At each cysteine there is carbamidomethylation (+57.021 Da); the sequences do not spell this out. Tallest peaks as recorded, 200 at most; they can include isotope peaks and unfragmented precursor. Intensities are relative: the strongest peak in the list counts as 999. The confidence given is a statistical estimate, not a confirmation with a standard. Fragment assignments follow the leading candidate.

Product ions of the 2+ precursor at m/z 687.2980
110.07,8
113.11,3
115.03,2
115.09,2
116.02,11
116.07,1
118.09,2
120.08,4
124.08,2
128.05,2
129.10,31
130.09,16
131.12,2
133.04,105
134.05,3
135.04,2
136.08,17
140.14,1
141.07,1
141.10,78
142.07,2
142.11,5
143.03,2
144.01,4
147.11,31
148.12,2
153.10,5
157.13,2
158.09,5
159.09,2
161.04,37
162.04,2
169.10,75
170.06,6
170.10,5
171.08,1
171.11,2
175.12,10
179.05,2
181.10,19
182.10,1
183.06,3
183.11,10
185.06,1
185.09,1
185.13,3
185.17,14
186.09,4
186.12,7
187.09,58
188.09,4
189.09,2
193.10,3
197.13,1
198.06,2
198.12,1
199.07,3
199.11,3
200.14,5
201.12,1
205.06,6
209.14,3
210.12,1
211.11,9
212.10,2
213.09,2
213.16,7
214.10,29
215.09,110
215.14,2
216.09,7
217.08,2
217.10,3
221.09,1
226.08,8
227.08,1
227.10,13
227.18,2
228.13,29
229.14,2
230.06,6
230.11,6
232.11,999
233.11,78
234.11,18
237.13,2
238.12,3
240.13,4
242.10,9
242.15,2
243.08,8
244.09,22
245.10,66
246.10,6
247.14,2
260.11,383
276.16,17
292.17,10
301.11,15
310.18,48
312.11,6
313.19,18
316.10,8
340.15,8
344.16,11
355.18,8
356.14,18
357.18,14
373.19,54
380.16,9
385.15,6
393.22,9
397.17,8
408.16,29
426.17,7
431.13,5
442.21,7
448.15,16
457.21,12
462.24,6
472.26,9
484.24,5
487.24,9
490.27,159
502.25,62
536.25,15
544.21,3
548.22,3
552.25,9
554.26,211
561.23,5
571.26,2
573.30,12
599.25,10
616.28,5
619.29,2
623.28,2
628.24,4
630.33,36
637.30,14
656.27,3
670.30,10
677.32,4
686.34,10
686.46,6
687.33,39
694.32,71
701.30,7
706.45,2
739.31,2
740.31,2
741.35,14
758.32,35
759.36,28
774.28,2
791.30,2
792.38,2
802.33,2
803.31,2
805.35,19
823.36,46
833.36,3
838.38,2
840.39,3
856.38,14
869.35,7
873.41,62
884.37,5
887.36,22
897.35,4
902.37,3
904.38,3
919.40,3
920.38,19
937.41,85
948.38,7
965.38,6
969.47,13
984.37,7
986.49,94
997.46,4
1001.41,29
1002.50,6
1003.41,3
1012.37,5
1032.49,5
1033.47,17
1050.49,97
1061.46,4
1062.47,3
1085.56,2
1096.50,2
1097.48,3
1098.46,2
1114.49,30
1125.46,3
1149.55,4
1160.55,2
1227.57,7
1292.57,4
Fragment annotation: y1-18 (129.10) | y1-17 (130.09) | a1 (133.04) | a1+i (134.05) | immonium Y (136.08) | y1 (147.11) | y1+i (148.12) | int. VL-28 (185.17) | int. LN-28 (200.14) | int. GM[Oxidation] (205.06) | int. VL (213.16) | int. M[Oxidation]P-28 (217.10) | int. NE-18 (226.08) | int. NE-18+i (227.08) | int. LN (228.13) | int. LN+i (229.14) | a2 (232.11) | a2+i (233.11) | b2-18 (242.10) | int. NE (244.09) | int. M[Oxidation]P (245.10) | int. M[Oxidation]P+i (246.10) | b2 (260.11) | y2-18 (292.17) | int. NEG (301.11) | y2 (310.18) | b3-18 (355.18) | int. LNE (357.18) | b3 (373.19) | y3-64 (393.22) | int. PM[Oxidation]Y (408.16) | int. NEGM[Oxidation] (448.15) | y3 (457.21) | y4-64 (490.27) | y4-18 (536.25) | y4 (554.26) | b5-17 (599.25) | b5 (616.28) | y5-64 (637.30) | b6-17 (656.27) | y6-64 (694.32) | y5 (701.30) | y6 (758.32) | b7-18 (802.33) | b7-17 (803.31) | y7-64 (823.36) | y7-18 (869.35) | y7 (887.36) | y8-64 (937.41) | y8-17 (984.37) | y8 (1001.41) | y9-64 (1050.49) | y9 (1114.49) | y10-64 (1149.55)
ID: CVLNEGM[Oxidation]PM[Oxidation]YK
Conf.: confident
Modifications: oxidation on M7 and oxidation on M9
Chemical formula: C57H92N14O19S3
Intensity explained: 68%
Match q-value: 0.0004
Residues whose order the peaks leave open: C1-V2

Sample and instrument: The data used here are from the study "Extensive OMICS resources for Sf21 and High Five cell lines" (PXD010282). Species in the dataset: Spodoptera frugiperda and Trichoplusia ni. Conditions of this sample: strain: Sf21; material: cells; extract: tryptic peptides, high pH reversed-phase prefractionated; method: MaxQuant Andromeda peak list, HCD FTMS. The digesting enzyme was trypsin. Charge deconvolution was applied to those fragments whose charge was readable.